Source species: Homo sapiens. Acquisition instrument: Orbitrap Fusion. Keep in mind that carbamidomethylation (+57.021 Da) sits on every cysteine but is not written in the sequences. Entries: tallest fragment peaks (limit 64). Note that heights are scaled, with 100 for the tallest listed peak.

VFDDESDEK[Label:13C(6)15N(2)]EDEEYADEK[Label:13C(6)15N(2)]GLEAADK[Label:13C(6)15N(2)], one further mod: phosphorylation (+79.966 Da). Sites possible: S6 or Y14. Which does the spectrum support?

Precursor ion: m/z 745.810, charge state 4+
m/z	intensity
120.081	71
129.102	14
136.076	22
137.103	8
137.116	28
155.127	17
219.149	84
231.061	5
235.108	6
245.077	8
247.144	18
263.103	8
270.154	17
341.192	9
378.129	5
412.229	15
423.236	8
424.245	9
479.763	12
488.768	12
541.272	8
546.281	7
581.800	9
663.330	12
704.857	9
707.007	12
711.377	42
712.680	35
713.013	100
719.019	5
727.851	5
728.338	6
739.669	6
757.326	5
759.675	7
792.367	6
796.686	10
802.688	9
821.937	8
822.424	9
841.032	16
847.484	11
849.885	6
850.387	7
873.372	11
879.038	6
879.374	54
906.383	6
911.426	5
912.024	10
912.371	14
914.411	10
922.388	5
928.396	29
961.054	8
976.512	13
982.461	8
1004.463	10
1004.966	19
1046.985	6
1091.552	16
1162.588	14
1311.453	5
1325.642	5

S6 bears the modification, and the peptide is VFDDES[Phospho]DEK[Label:13C(6)15N(2)]EDEEYADEK[Label:13C(6)15N(2)]GLEAADK[Label:13C(6)15N(2)]. Compatible with y12++ at 663.330, y16++ at 914.411 and y17++ at 982.461: S6. Not compatible: Y14.

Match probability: 99%
Fragment annotation:
ion	m/z
imm F	120.081
imm Y	136.076
y1-H2O	137.116
y1	155.127
a2	219.149
internal DD	231.061
internal YA	235.108
internal DE	245.077
b2	247.144
internal FD	263.103
y2	270.154
y3	341.192
internal FDD	378.129
y4	412.229
y8++	424.245
y9-H2O++	479.763
y9++	488.768
y5	541.272
y10++	546.281
y11++	581.800
y12++	663.330
y7	711.377
y13++	727.851
y14++	792.367
y8	847.484
y15++	849.885
y15++ isotope	850.387
y23+++	912.024
y23+++ isotope	912.371
y16++	914.411
y24+++	961.054
y17++	982.461
y18++	1046.985
y10	1091.552
y11	1162.588
y12	1325.642